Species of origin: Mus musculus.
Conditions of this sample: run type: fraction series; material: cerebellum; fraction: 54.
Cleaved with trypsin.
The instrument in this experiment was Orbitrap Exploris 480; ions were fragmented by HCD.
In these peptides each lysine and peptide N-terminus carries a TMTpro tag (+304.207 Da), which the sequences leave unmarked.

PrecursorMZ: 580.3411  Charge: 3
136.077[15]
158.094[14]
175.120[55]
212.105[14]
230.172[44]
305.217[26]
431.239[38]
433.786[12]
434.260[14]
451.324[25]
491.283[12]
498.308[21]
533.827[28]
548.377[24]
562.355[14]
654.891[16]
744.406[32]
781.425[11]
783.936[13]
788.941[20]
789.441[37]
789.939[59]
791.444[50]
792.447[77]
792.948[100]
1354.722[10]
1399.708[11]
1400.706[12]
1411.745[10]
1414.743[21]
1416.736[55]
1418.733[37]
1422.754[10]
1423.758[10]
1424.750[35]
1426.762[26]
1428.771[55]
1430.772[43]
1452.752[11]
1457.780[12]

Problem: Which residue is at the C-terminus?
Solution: Arginine (R).

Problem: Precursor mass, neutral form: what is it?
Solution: 1738.001 Da, found by subtracting 1.00728 from the m/z and multiplying the difference by 3.

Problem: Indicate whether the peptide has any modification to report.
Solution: No, none to report.

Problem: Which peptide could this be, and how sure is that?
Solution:
1. EKEALEQQR (almost certain)

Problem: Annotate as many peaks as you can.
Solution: {"158.094": "y1-NH3+", "175.120": "y1+", "305.217": "intact tag", "431.239": "y3+", "433.786": "b2++", "434.260": "b1+", "498.308": "b3++", "533.827": "b4++", "654.891": "b6++", "744.406": "y6+"}

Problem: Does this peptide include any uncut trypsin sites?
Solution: 1 (after K2).